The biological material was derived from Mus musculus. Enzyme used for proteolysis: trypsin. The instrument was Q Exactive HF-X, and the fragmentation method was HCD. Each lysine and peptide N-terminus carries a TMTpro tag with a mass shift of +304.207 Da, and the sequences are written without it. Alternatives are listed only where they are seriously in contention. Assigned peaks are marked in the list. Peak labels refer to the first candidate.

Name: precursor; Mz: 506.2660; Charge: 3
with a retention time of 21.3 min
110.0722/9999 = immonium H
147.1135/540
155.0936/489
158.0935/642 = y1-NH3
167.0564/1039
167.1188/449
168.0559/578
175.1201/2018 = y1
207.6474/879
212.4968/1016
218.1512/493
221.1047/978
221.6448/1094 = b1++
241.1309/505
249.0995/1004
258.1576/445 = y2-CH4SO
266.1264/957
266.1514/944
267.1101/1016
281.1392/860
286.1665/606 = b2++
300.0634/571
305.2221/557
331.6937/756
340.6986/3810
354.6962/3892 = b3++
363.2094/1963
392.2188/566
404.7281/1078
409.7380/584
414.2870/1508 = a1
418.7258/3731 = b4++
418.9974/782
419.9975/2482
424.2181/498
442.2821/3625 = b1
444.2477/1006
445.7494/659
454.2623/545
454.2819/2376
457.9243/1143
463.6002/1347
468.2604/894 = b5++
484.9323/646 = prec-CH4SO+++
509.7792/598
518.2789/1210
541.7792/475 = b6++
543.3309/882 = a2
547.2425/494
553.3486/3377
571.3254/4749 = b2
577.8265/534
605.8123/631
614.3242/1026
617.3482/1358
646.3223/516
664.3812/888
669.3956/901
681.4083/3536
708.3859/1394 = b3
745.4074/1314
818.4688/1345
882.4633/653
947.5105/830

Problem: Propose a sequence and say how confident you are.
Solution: HEHQVM(+15.99)LM(+15.99)R - 0.99

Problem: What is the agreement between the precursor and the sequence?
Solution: The m/z calculates to 506.2610, so the error is +9.9 ppm.

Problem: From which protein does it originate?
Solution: Non-POU domain-containing octamer-binding protein (Nono, Q99K48), residues 307 to 315.